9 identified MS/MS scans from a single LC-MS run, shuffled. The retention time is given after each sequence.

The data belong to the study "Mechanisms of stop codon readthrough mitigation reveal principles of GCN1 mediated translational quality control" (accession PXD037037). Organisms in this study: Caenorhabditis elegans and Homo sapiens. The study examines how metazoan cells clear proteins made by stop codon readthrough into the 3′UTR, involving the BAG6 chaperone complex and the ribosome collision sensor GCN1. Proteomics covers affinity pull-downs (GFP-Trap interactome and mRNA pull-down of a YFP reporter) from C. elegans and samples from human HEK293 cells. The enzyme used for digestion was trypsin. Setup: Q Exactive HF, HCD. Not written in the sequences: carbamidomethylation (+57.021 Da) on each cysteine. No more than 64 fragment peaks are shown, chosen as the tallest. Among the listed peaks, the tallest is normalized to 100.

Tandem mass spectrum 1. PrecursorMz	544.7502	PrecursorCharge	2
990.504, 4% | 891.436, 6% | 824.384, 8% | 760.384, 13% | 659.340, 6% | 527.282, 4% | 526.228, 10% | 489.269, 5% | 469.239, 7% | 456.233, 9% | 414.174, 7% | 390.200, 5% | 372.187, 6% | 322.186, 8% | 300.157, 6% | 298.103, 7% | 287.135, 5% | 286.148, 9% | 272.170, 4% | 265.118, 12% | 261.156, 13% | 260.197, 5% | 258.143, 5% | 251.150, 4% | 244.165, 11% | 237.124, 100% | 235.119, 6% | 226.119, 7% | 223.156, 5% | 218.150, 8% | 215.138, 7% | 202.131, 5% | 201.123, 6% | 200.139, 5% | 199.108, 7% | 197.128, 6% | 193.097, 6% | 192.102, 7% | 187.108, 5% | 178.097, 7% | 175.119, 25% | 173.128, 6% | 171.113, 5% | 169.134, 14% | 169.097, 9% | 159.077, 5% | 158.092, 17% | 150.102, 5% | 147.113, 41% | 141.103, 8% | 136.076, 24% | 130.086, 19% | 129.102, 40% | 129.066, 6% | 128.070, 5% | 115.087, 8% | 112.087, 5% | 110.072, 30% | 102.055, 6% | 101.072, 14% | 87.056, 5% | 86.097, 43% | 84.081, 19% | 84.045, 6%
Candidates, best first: {"TYTSM[Oxidation]VENK": "99%"}
Identified fragments: 84.045 (immonium E-H2O) | 84.081 (immonium K-NH3) | 87.056 (immonium N) | 102.055 (immonium E) | 129.102 (y1-H2O) | 130.086 (y1-NH3) | 136.076 (immonium Y) | 147.113 (y1) | 237.124 (a2) | 261.156 (y2) | 265.118 (b2) | 372.187 (y3-H2O) | 390.200 (y3) | 489.269 (y4) | 659.340 (y6-CH4SO) | 760.384 (y7-CH4SO) | 824.384 (y7)
Recorded at 21.8 min

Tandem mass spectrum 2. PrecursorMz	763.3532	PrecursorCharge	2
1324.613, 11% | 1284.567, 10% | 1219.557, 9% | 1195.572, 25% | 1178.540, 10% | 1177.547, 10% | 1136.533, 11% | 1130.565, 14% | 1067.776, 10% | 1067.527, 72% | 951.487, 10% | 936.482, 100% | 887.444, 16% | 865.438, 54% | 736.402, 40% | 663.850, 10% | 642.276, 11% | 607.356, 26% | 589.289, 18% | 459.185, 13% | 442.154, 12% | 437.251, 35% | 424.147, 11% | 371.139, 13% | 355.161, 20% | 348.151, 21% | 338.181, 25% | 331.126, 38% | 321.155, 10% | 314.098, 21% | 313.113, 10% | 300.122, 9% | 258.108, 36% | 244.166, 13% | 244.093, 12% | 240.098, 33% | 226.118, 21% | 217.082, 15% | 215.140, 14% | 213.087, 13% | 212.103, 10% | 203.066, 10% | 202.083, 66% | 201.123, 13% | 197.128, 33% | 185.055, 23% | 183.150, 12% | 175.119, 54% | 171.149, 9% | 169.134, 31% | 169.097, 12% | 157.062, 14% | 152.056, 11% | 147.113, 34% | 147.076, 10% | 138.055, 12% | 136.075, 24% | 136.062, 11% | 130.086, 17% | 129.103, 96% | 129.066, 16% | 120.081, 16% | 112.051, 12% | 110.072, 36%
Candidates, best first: {"SNEQMAEEAVVYR": "99%"}
Identified fragments: 136.075 (immonium Y) | 175.119 (y1) | 185.055 (b2-NH3) | 202.083 (b2) | 240.098 (EQ-H2O internal) | 244.093 (NE internal) | 258.108 (EQ internal) | 313.113 (b3-H2O) | 314.098 (b3-NH3) | 321.155 (y2-NH3) | 331.126 (b3) | 338.181 (y2) | 437.251 (y3) | 442.154 (b4-NH3) | 459.185 (b4) | 589.289 (y10-H2O++) | 607.356 (y5) | 736.402 (y6) | 865.438 (y7) | 936.482 (y8) | 1067.527 (y9) | 1177.547 (y10-H2O) | 1178.540 (y10-NH3) | 1195.572 (y10) | 1324.613 (y11)
Recorded at 73.5 min

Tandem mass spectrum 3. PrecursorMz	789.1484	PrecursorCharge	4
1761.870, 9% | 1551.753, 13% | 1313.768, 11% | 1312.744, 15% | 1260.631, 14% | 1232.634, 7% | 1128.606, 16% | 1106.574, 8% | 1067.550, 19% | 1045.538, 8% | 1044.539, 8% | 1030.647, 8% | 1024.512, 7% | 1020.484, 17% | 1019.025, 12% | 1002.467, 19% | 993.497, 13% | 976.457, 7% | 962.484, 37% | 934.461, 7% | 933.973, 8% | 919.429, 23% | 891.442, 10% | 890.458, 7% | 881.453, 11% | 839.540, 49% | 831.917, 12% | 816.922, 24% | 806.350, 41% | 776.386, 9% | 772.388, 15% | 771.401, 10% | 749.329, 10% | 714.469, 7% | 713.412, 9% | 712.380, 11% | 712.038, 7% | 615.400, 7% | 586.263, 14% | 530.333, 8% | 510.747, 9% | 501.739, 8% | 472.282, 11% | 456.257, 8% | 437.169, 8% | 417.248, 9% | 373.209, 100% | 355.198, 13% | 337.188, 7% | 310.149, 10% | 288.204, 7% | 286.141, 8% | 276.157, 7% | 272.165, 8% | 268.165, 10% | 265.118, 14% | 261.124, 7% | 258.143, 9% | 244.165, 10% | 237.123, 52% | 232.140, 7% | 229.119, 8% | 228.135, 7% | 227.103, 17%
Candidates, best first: {"AHTFEYGITPLGSFPEDNDRVVVHVPEK": "99%"}
Identified fragments: 227.103 (PE internal) | 258.143 (y2-H2O) | 268.165 (PLG internal) | 276.157 (y2) | 310.149 (b3) | 355.198 (y3-H2O) | 373.209 (y3) | 472.282 (y4) | 501.739 (b9-H2O++) | 510.747 (b9++) | 586.263 (b5) | 712.038 (y19+++) | 749.329 (b6) | 806.350 (b7) | 816.922 (y14++) | 881.453 (y15-H2O++) | 890.458 (y15++) | 891.442 (a8) | 919.429 (b8) | 933.973 (y16++) | 962.484 (y17++) | 1002.467 (b9-H2O) | 1019.025 (y18++) | 1020.484 (b9) | 1067.550 (y19++)
Recorded at 127.8 min

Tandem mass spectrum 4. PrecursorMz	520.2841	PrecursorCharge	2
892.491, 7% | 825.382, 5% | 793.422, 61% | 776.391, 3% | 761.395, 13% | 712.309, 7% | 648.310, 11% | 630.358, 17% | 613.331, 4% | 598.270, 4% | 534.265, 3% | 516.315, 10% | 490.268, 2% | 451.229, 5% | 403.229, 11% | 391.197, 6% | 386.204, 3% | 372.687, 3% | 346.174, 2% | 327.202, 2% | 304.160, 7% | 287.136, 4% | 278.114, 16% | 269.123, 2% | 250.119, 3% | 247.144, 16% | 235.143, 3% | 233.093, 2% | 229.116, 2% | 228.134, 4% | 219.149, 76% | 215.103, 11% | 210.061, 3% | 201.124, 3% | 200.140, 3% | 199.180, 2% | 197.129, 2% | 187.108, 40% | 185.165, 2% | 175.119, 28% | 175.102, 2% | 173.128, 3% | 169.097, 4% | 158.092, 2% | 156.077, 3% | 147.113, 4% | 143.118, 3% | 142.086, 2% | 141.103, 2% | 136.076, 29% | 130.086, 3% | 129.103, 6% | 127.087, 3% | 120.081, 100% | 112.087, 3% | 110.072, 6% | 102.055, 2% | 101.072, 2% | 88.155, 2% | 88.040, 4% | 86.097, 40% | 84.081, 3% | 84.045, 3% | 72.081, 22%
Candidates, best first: {"FVYNIVER": "99%"}
Identified fragments: 72.081 (immonium V) | 84.045 (immonium E-H2O) | 86.097 (immonium L/I) | 102.055 (immonium E) | 112.087 (immonium R-NH3) | 120.081 (immonium F) | 136.076 (immonium Y) | 158.092 (y1-NH3) | 175.119 (y1) | 200.140 (NI-CO internal) | 219.149 (a2) | 228.134 (NI internal) | 247.144 (b2) | 250.119 (YN-CO internal) | 278.114 (YN internal) | 287.136 (y2-NH3) | 304.160 (y2) | 327.202 (NIV internal) | 386.204 (y3-NH3) | 391.197 (YNI internal) | 403.229 (y3) | 490.268 (VYNI internal) | 516.315 (y4) | 613.331 (y5-NH3) | 630.358 (y5) | 776.391 (y6-NH3) | 793.422 (y6) | 892.491 (y7)
Recorded at 89.2 min

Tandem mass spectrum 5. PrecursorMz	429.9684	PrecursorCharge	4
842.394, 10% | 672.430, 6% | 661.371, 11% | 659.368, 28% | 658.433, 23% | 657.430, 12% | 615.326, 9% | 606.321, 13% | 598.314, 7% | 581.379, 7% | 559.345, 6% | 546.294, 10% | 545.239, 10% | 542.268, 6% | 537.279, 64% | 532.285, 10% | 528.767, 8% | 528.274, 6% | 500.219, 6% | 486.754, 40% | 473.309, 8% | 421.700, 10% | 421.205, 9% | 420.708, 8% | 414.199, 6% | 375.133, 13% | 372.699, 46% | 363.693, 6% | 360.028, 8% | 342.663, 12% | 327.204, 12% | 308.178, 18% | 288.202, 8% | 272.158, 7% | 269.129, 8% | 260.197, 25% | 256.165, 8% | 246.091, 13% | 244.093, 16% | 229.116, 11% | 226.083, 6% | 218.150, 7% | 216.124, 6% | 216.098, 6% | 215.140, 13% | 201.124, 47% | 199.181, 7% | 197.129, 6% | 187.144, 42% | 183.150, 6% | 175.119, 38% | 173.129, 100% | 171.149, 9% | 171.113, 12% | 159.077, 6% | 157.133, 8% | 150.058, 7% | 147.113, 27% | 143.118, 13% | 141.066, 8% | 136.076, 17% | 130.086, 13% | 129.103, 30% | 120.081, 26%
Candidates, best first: {"MNELGVTIDEFHRR": "99%"}
Identified fragments: 120.081 (immonium F) | 175.119 (y1) | 246.091 (b2) | 308.178 (y4++) | 363.693 (y5-H2O++) | 372.699 (y5++) | 375.133 (b3) | 414.199 (NELG internal) | 421.205 (y6-H2O++) | 421.700 (y6-NH3++) | 486.754 (y7++) | 528.274 (y8-H2O++) | 528.767 (y8-NH3++) | 537.279 (y8++) | 545.239 (b5) | 606.321 (y10-H2O++) | 615.326 (y10++) | 842.394 (y6-NH3)
Recorded at 91.5 min

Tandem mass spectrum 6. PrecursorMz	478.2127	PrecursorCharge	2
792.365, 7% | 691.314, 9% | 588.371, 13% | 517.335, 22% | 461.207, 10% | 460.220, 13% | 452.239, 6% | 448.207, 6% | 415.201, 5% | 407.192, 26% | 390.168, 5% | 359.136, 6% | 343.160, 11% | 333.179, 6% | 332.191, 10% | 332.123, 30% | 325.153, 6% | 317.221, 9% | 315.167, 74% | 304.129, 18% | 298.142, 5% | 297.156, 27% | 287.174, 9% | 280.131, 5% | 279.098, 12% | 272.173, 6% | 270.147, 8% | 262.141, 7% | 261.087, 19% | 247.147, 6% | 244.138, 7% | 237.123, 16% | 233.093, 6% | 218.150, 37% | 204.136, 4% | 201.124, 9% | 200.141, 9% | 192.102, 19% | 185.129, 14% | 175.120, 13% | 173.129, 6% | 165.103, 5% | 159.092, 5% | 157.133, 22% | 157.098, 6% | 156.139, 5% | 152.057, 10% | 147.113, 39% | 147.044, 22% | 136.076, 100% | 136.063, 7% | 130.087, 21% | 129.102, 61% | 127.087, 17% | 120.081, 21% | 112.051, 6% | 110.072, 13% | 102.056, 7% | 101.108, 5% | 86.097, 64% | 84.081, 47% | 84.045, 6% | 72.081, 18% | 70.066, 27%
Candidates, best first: {"YTGWDADK": "99%"}
Identified fragments: 84.081 (immonium K-NH3) | 101.108 (immonium K) | 129.102 (y1-H2O) | 130.087 (y1-NH3) | 136.076 (immonium Y) | 147.113 (y1) | 159.092 (immonium W) | 237.123 (a2) | 262.141 (y2) | 304.129 (b3-H2O) | 315.167 (y3-H2O) | 333.179 (y3) | 359.136 (GWD internal) | 448.207 (y4) | 691.314 (y6) | 792.365 (y7)
Recorded at 38.1 min

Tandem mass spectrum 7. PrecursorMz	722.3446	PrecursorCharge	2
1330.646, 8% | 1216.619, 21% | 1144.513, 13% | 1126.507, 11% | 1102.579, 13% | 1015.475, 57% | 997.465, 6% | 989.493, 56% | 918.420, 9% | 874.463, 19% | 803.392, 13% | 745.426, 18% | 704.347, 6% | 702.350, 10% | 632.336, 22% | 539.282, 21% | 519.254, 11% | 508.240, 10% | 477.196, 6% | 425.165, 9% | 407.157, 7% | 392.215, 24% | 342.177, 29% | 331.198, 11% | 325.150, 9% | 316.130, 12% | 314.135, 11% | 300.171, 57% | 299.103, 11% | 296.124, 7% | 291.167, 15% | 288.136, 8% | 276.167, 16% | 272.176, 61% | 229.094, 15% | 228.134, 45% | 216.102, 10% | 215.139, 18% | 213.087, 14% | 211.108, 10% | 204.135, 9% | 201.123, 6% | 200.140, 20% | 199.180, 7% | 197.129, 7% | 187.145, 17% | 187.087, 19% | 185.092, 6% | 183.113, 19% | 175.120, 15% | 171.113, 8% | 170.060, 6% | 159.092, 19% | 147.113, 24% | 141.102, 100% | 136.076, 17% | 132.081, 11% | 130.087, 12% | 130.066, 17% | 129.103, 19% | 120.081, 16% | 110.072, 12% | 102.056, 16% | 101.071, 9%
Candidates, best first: {"IWEPDTYFTSGK": "99%"}
Identified fragments: 102.056 (immonium E) | 120.081 (immonium F) | 129.103 (y1-H2O) | 130.087 (y1-NH3) | 136.076 (immonium Y) | 147.113 (y1) | 159.092 (immonium W) | 204.135 (y2) | 272.176 (a2) | 291.167 (y3) | 296.124 (PDT-H2O internal) | 300.171 (b2) | 314.135 (PDT internal) | 392.215 (y4) | 477.196 (PDTY internal) | 508.240 (y9++) | 539.282 (y5) | 702.350 (y6) | 803.392 (y7) | 918.420 (y8) | 997.465 (y9-H2O) | 1015.475 (y9) | 1126.507 (y10-H2O) | 1144.513 (y10)
Probable co-eluting peptide: INNIDEILNETR [z=2] - 175.120 (y1) | 228.134 (b2) | 276.167 (y2) | 342.177 (b3) | 519.254 (y4) | 632.336 (y5) | 745.426 (y6) | 874.463 (y7) | 989.493 (y8) | 1102.579 (y9) | 1216.619 (y10)
Recorded at 116.4 min

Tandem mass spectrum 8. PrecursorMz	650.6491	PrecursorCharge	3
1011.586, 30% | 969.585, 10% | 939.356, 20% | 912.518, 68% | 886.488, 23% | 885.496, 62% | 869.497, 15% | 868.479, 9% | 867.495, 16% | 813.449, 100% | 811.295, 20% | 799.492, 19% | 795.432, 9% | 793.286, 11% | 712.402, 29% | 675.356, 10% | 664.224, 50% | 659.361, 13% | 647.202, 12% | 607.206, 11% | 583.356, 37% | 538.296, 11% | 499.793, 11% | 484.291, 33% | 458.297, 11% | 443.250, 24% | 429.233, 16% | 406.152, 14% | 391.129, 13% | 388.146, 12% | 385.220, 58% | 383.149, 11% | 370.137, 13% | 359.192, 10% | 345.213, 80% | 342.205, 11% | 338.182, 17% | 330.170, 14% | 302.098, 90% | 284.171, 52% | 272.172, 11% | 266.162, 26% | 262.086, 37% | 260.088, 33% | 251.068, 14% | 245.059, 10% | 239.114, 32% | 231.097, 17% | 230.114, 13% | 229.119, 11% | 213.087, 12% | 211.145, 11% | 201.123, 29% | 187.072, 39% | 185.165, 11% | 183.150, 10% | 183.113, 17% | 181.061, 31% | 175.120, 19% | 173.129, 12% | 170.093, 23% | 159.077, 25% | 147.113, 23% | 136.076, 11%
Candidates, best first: {"NM[Oxidation]ETDGFQVVTEVVTHK": "99%"}
Identified fragments: 147.113 (y1) | 173.129 (VT-CO internal) | 183.113 (VT-H2O internal) | 201.123 (VT internal) | 213.087 (ET-H2O internal) | 229.119 (EV internal) | 231.097 (ET internal) | 239.114 (TH internal) | 245.059 (b2-NH3) | 262.086 (b2) | 266.162 (y2-H2O) | 284.171 (y2) | 330.170 (VTE internal) | 338.182 (VTH internal) | 385.220 (y3) | 391.129 (b3) | 429.233 (VVTE internal) | 484.291 (y4) | 583.356 (y5) | 607.206 (b5) | 647.202 (b6-NH3) | 664.224 (b6) | 712.402 (y6) | 793.286 (b7-H2O) | 795.432 (y7-H2O) | 811.295 (b7) | 813.449 (y7) | 912.518 (y8) | 939.356 (b8) | 1011.586 (y9)
Recorded at 124.7 min

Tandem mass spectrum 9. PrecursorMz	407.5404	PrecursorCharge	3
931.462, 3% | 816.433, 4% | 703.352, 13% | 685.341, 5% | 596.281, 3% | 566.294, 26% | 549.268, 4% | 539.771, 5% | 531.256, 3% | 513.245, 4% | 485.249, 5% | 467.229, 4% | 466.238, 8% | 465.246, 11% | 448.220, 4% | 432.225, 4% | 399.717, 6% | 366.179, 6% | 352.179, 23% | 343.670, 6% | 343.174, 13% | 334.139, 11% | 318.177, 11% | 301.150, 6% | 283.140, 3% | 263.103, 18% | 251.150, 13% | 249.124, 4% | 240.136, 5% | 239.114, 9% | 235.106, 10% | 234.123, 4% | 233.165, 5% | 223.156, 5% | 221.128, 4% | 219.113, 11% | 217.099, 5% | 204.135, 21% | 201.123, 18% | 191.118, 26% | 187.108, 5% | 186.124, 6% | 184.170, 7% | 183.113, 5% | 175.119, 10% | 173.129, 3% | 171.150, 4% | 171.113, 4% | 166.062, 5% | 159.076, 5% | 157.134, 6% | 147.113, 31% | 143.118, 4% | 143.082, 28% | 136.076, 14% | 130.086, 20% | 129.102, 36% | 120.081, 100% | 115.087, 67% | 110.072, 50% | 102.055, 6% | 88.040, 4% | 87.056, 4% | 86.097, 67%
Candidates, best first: {"AAFDLHTFNGK": "99%"}
Identified fragments: 86.097 (immonium L/I) | 87.056 (immonium N) | 88.040 (immonium D) | 110.072 (immonium H) | 115.087 (a2) | 120.081 (immonium F) | 129.102 (y1-H2O) | 130.086 (y1-NH3) | 143.082 (b2) | 147.113 (y1) | 186.124 (y2-H2O) | 187.108 (y2-NH3) | 191.118 (AF-CO internal) | 204.135 (y2) | 219.113 (AF internal) | 221.128 (TF-CO internal) | 223.156 (LH-CO internal) | 235.106 (FD-CO internal) | 239.114 (HT internal) | 249.124 (TF internal) | 251.150 (LH internal) | 263.103 (FD internal) | 301.150 (y3-NH3) | 318.177 (y3) | 334.139 (AFD internal) | 343.174 (y6-H2O++) | 343.670 (y6-NH3++) | 352.179 (y6++) | 366.179 (DLH internal) | 399.717 (y7-H2O++) | 448.220 (y4-NH3) | 465.246 (y4) | 466.238 (y8++) | 513.245 (FDLH internal) | 531.256 (y9-NH3++) | 539.771 (y9++) | 549.268 (y5-NH3) | 566.294 (y5) | 685.341 (y6-H2O) | 703.352 (y6) | 816.433 (y7) | 931.462 (y8)
Recorded at 79.5 min